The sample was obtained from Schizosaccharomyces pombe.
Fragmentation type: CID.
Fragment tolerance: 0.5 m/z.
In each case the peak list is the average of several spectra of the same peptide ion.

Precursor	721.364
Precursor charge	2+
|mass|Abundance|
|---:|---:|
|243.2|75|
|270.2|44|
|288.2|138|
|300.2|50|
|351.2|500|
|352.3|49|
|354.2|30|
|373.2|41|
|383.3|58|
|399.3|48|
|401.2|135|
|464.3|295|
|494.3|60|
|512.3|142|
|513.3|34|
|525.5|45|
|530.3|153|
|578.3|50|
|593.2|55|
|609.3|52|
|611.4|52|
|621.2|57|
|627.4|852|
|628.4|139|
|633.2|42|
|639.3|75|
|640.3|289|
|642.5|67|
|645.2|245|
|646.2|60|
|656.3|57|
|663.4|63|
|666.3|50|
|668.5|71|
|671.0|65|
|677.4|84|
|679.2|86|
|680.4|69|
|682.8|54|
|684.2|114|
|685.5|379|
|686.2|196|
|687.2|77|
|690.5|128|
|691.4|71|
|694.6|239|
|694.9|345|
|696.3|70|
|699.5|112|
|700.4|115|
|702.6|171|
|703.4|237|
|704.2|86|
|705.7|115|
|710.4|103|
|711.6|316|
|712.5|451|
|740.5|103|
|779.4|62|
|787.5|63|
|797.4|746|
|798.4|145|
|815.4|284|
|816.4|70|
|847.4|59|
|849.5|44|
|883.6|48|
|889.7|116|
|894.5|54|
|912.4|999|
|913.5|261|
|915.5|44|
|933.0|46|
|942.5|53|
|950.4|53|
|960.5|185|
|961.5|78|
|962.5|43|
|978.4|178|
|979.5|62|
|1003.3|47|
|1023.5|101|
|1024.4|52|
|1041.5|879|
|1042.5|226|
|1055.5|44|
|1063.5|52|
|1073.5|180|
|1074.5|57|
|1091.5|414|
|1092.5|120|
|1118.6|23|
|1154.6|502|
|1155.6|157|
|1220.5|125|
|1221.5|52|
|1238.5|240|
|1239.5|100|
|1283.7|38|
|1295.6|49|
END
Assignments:
y8	912.4
y9	1041.5
y5	627.4
y7	797.4
y10	1154.6
y3	351.2
parent-H2O²⁺	712.5
b10	1091.5
y4	464.3
b8	815.4
y8 isotope	913.5
b6	645.2
b11	1238.5
y9 isotope	1042.5
b9-H2O	960.5
b10-H2O	1073.5
b9	978.4
y10 isotope	1155.6
b5	530.3
y7 isotope	798.4
b5-H2O or y9-H2O²⁺	512.3
y5 isotope	628.4
b3	288.2
b4	401.2
b11-H2O	1220.5
b10 isotope	1092.5
b7-H2O	684.2
y6	740.5
y9-H2O	1023.5
b11 isotope	1239.5
b9-H2O isotope	961.5
b8 isotope	816.4
b9 isotope	979.5
y7-H2O	779.4
b6 isotope	646.2
b4-H2O	383.3
b10-H2O isotope	1074.5
y8-H2O	894.5
a9	950.4
a10	1063.5
b11-H2O isotope	1221.5
y5-H2O	609.3
y3 isotope	352.3
b12	1295.6
b3-H2O	270.2
a4	373.2
y11	1283.7
Call: TGELEDGIYIFGK
Posterior probability: 99%
Mods: none | Share of listed intensity explained: 66% | Backbone bonds with an ion: 11 of 12 | Organism: Schizosaccharomyces pombe | Order taken from the database: T1-G2